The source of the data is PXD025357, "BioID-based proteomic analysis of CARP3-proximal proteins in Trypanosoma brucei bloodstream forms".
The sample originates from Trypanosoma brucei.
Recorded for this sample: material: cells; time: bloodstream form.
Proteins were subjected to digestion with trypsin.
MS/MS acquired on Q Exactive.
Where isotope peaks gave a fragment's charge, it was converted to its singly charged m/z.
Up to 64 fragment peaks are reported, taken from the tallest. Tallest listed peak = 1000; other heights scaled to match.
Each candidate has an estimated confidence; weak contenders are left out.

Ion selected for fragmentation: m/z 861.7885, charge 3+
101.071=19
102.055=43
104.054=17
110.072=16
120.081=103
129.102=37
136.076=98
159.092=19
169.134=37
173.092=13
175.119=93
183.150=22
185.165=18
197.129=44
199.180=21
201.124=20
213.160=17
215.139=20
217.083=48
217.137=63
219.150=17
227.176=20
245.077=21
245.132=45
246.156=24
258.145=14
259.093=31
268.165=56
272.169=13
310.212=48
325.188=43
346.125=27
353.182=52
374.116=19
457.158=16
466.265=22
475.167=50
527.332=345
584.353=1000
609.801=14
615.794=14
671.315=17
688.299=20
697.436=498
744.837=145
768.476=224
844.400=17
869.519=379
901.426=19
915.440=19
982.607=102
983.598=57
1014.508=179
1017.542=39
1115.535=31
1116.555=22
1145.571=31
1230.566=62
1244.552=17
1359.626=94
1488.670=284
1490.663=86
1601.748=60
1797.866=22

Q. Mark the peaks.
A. 175.119 y1 +R, 246.156 y2 +A, 527.332 y5 +PLA, 584.353 y6 +G, 697.436 y7 +L, 768.476 y8 +A, 869.519 y9 +T, 982.607 y10 +L, 245.132 b2 +LM, 844.400 b7, 915.440 b8 +A, 1014.508 b9 +V, 615.794 b11^2 +TD, 1359.626 b12 +E, 1488.670 b13 +E, 744.837 b13^2, 1601.748 b14 +I, 671.315 b12-18^2, 1797.866 b16-18, 217.137 a2, 173.092 int TA, 197.129 int LT-18, 199.180 int IL-28, 201.124 int SI, 215.139 int LT, 217.083 int TD, 227.176 int IL, 245.077 int DE, 259.093 int EE, 268.165 int LGP, 346.125 int TDE, 475.167 int TDEE, 102.055 imm(E), 104.054 imm(M), 110.072 imm(H), 120.081 imm(F)

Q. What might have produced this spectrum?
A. LMFSIDHAVTDEEILTALGPLAAR
Posterior probability: 99%

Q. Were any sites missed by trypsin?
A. No missed sites.

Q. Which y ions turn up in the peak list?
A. y1, y2, y5, y6, y7, y8, y9 and y10.

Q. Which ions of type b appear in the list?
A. b2, b7, b8, b9, b11, b12, b13 and b14.